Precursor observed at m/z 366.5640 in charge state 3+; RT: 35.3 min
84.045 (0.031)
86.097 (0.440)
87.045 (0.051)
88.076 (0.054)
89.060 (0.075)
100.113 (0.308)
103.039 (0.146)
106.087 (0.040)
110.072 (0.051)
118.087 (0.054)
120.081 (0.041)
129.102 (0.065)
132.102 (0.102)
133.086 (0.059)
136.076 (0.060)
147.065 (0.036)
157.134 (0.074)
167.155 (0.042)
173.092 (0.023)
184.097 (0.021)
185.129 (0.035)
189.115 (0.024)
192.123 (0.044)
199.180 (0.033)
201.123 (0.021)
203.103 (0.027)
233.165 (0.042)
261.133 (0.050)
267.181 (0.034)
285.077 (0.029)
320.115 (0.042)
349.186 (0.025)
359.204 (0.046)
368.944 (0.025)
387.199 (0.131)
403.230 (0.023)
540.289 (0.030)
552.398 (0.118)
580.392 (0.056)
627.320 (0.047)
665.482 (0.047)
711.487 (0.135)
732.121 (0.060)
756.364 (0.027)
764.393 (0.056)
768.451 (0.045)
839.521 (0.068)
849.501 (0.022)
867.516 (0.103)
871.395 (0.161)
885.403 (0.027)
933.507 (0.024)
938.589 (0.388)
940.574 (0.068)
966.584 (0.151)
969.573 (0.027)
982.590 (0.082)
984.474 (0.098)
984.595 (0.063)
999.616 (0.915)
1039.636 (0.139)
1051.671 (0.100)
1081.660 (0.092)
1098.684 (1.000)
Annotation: 86.10 is imm L/I | 938.59 is a8+ | 966.58 is b8+ | 711.49 is y6+ | 387.20 is b3+ | 867.52 is b7+ | 132.10 is y1+ | 839.52 is a7+ | 359.20 is a3+ | 768.45 is b6+ | 84.05 is imm E-H2O | 849.50 is b7-H2O+
Matches: {"TREPRKVVL": 0.90}
Theoretical neutral mass: 1096.6717 Da | Backbone bonds with an ion: 4 of 8 | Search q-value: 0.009 | Protein match: Disks large homolog 1 (DLG1, Q12959) | Organism: Homo sapiens
Looks chimeric with: ILDESHERV, charge 3, m/z 366.52; its peaks: 118.09 is y1+ | 403.23 is y3+ | 540.29 is y4+ | 627.32 is y5+ | 756.36 is y6+ | 871.40 is y7+ | 984.47 is y8+

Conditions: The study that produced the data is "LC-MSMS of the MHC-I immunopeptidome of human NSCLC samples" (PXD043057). Taxon: Homo sapiens. Sample details: material: lung tumor tissue; clinical group: non-small cell lung carcinoma; extract: MHC class I immunoprecipitation (W6/32), eluted peptides. Measurement was carried out with no protease digestion. Source instrument: orbitrap.